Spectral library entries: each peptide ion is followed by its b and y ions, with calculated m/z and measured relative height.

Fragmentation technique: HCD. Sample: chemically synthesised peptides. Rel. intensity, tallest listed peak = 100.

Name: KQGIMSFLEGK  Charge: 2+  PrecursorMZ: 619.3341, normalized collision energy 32
147.113   19 y1
204.134   87 y2
257.161   18 b2
314.182   3 b3
333.177   36 y3
396.707   1 b7++
406.205   1 y7++
427.266   8 b4
446.261   26 y4
491.257   1 y9++
546.281   17 b10++
555.287   3 y10++
558.307   6 b5
593.329   19 y5
645.339   6 b6
680.361   35 y6
792.407   21 b7
811.402   46 y7
905.491   16 b8
924.486   11 y8
981.507   100 y9
1034.534   17 b9
1091.555   13 b10
1109.566   38 y10

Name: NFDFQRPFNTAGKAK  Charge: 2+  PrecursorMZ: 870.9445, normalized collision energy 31
147.113   18 y1
218.150   44 y2
262.119   41 b2
346.245   21 y3
377.146   23 b3
403.266   34 y4
474.303   15 y5
524.214   7 b4
575.351   11 y6
634.296   7 b10++
682.875   62 y12++
689.394   8 y7
740.389   15 y13++
762.373   8 b13++
797.892   100 b14++
808.374   40 b6
813.923   5 y14++
905.426   5 b7
933.515   28 y9
1052.495   10 b8
1089.616   8 y10
1166.538   20 b9
1217.675   6 y11
1267.585   16 b10
1338.623   42 b11
1395.644   36 b12
1479.770   12 y13
1523.739   18 b13

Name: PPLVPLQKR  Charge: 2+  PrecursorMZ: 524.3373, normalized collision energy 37
175.119   19 y1
195.113   5 b2
303.214   2 y2
308.197   15 b3
321.208   8 y5++
370.742   5 y6++
407.265   12 b4
431.272   2 y3
475.811   12 y8++
544.357   3 y4
617.402   2 b6
641.409   100 y5
740.478   26 y6
853.562   22 y7
950.615   37 y8

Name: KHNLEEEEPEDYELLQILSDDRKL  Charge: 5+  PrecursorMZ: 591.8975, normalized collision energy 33
132.102   23 y1
260.197   13 y2
266.161   15 b2
266.166   15 y4++
367.196   13 y6++
376.190   4 b6++
380.204   7 b3
416.298   25 y3
423.738   17 y7++
438.598   6 y11+++
440.712   20 b7++
480.280   24 y8++
493.288   13 b4
505.233   61 b8++
531.325   34 y4
544.309   31 y9++
553.759   29 b9++
574.309   4 y14+++
600.851   46 y10++
618.281   17 b10++
622.331   20 b5
646.352   28 y5
657.393   43 y11++
675.794   75 b11++
721.914   22 y12++
733.384   100 y6
751.373   18 b6
757.326   22 b12++
803.446   8 y13++
821.847   27 b13++
846.468   87 y7
860.959   5 y14++
878.389   5 b14++
880.416   19 b7
959.552   51 y8
1009.458   76 b8
1087.611   17 y9
1200.695   6 y10
1235.554   4 b10
1350.581   5 b11

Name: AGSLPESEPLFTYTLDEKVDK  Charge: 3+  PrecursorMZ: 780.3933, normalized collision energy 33
129.066   13 b2
147.113   11 y1
216.098   100 b3
329.182   21 b4
361.208   15 y3
423.732   3 y7++
489.303   16 y4
555.787   5 y9++
606.311   5 y10++
618.346   24 y5
642.309   2 b7
679.846   4 y11++
733.373   28 y6
784.914   22 y13++
846.457   19 y7
849.435   5 y14++
892.951   5 y15++
947.504   34 y8
981.489   5 b10
1005.999   31 y17++
1110.568   26 y9
1211.615   36 y10
1358.684   24 y11
1471.768   6 y12
1568.821   38 y13
1784.895   4 y15

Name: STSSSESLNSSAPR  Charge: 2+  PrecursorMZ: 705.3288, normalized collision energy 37
175.119   33 y1
189.087   38 b2
272.172   41 y2
343.209   14 y3
430.241   22 y4
517.273   43 y5
631.316   66 y6
744.400   38 y7
831.432   100 y8
960.474   42 y9
1047.506   67 y10
1134.539   40 y11
1221.571   42 y12

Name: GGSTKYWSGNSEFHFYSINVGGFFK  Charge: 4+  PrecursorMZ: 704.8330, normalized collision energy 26
115.050   5 b2
147.113   8 y1
202.082   7 b3
294.181   17 y2
327.684   5 y6++
384.706   7 y7++
498.271   9 y4
519.736   5 b10++
555.293   100 y5
594.288   13 b6
654.361   33 y6
768.404   57 y7
780.367   8 b7
781.893   5 y13++
843.371   9 b15++
846.414   10 y14++
872.417   6 y22+++
889.930   24 y15++
890.740   10 b24+++
924.902   8 b16++
946.952   15 y16++
968.418   46 b17++
975.463   19 y17++
1018.979   16 y18++
1024.960   12 b18++
1081.982   32 b19++

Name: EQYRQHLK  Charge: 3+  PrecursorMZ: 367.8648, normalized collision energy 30
147.113   100 y1
199.132   22 y3++
258.108   6 b2
260.197   63 y2
341.211   59 y5++
397.256   10 y3
422.743   93 y6++
486.772   11 y7++
525.314   6 y4

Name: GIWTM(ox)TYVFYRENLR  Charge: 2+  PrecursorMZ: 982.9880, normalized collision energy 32
171.113   18 b2
175.119   100 y1
288.203   21 y2
357.192   31 b3
402.246   55 y3
458.240   21 b4
531.289   15 y4
630.330   60 y9++
680.854   32 y10++
1096.590   17 y8

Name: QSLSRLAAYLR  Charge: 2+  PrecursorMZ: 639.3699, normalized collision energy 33
175.119   100 y1
216.098   10 b2
288.203   9 y2
329.182   4 b3
414.240   4 b8++
431.767   2 y7++
451.266   8 y3
475.283   4 y8++
522.303   13 y4
531.825   3 y9++
572.315   8 b5
575.341   5 y10++
593.341   23 y5
685.399   4 b6
706.425   26 y6
756.436   5 b7
827.473   12 b8
990.537   19 b9
1103.621   29 b10

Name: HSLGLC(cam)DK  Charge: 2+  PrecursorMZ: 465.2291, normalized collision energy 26
147.113   23 y1
225.098   72 b2
262.140   16 y2
338.182   14 b3
395.204   7 b4
422.170   19 y3
508.288   12 b5
535.254   4 y4
592.276   29 y5
668.318   7 b6
705.360   63 y6
783.345   18 b7
792.392   100 y7

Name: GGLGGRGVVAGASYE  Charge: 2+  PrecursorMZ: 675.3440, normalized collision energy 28
148.060   23 y1
228.134   4 b3
285.156   2 b4
311.124   100 y2
377.222   1 b9++
398.156   25 y3
412.741   5 b10++
441.251   12 b11++
469.193   4 y4
476.770   22 b12++
498.278   6 b6
520.286   24 b13++
526.214   10 y5
555.300   2 b7
561.781   1 y12++
597.251   19 y6
601.817   5 b14++
618.323   1 y13++
654.368   23 b8
696.320   6 y7
753.437   54 b9
824.474   45 b10
881.495   17 b11
952.532   67 b12
1008.511   1 y10
1039.564   80 b13
1065.532   2 y11
1122.554   5 y12
1202.628   8 b14

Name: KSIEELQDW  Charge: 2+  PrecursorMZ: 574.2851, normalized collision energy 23
205.097   63 y1
216.134   2 b2
320.124   86 y2
329.218   8 b3
350.697   2 b6++
414.727   2 b7++
448.183   14 y3
458.261   13 b4
472.240   8 b8++
561.267   9 y4
587.304   22 b5
690.309   7 y5
700.388   31 b6
819.352   4 y6
828.446   82 b7
943.473   100 b8

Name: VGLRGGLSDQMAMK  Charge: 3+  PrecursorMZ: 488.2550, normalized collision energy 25
147.113   34 y1
157.097   4 b2
278.153   6 y2
304.648   2 y5++
349.190   6 y3
370.724   2 b8++
405.678   7 y7++
428.238   7 b9++
480.231   12 y4
492.267   8 b10++
540.325   5 b6
557.787   1 b11++
597.292   2 y11++
608.289   12 y5
653.409   19 b7
653.834   15 y12++
682.345   100 y13++
723.316   12 y6
740.441   3 b8
810.348   14 y7
855.468   4 b9
983.527   4 b10